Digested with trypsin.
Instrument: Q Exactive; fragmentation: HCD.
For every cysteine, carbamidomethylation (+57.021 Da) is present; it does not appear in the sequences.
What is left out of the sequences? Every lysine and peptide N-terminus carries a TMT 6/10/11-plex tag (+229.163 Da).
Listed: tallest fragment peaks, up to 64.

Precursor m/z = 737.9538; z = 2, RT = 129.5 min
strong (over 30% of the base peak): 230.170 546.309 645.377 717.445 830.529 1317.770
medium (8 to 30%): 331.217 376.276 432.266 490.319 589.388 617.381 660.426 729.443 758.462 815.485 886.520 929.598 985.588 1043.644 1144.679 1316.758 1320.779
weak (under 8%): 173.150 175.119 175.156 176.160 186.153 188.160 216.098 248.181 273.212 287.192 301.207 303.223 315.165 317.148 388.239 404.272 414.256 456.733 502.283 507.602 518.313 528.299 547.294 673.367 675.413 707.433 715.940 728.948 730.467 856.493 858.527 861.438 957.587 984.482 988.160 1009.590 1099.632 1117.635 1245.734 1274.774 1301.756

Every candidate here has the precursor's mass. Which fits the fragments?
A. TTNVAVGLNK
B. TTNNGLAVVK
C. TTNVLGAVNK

TTNVLGAVNK, candidate C. Matched ions (b and y): 14 for A, 8 for B and 18 for C.

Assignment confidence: very strong
Peaks accounted for: 216.10 = int(TN), 230.17 = cleaved tag, 303.22 = a1, 315.17 = int(TNV), 331.22 = b1, 376.28 = y1, 404.27 = a2, 414.26 = b2-H2O, 432.27 = b2, 490.32 = y2, 518.31 = a3, 528.30 = b3-H2O, 546.31 = b3, 589.39 = y3, 617.38 = a4, 645.38 = b4, 660.43 = y4, 717.45 = y5, 728.95 = p-H2O^2+, 729.44 = p-NH3^2+, 730.47 = a5, 758.46 = b5, 815.49 = b6, 830.53 = y6, 858.53 = a7, 886.52 = b7, 929.60 = y7, 957.59 = a8, 985.59 = b8, 1043.64 = y8, 1099.63 = b9, 1144.68 = y9